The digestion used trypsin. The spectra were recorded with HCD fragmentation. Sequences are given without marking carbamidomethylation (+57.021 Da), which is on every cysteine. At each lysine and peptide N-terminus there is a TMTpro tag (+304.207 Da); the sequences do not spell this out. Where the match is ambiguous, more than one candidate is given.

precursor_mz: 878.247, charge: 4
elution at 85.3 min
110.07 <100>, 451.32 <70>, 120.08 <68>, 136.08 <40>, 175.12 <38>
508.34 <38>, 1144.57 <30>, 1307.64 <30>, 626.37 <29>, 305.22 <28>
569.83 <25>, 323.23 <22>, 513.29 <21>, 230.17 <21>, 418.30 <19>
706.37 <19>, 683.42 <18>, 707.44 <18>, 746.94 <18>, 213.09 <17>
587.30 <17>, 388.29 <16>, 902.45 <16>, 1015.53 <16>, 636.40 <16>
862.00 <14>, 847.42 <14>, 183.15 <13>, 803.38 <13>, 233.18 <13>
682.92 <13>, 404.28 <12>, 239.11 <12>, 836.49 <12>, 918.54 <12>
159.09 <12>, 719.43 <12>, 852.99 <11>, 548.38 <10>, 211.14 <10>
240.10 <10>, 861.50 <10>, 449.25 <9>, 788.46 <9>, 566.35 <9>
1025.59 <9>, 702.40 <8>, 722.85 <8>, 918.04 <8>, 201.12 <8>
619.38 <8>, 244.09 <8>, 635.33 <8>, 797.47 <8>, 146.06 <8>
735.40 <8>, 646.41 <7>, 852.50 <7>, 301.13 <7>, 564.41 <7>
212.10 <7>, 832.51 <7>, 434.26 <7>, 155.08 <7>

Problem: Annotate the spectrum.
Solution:
* 451.32 = y1 +K
* 508.34 = y2 +G
* 636.40 = y3 +Q
* 707.44 = y4 +A
* 836.49 = y5 +E
* 434.26 = b1 +E
* 646.41 = b3 +VL
* 449.25 = b5²⁺ +HN
* 513.29 = b6²⁺ +Q
* 569.83 = b7²⁺ +L
* 626.37 = b8²⁺ +L
* 682.92 = b9²⁺ +L
* 746.94 = b10²⁺ +Q
* 797.47 = b11²⁺ +T
* 861.50 = b12²⁺ +Q
* 918.04 = b13²⁺ +L
* 619.38 = y3-NH3
* 788.46 = b11-H2O²⁺
* 852.50 = b12-H2O²⁺
* 852.99 = b12-NH3²⁺
* 244.09 = DQ internal
* 110.07 = H immonium
* 305.22 = tag ion
* 683.42 = b9²⁺ M+1
* 862.00 = b12²⁺ M+1
* 918.54 = b13²⁺ M+1

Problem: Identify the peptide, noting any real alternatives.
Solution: {"EVLHNQLLLQTQLVDQLQQQEAQGK": 0.99}

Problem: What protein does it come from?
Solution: Golgin subfamily A member 2 (GOLGA2, Q08379), residues 634 to 658.

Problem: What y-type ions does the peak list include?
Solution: y1, y2, y3, y4 and y5.

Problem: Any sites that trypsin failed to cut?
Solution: No missed cleavages.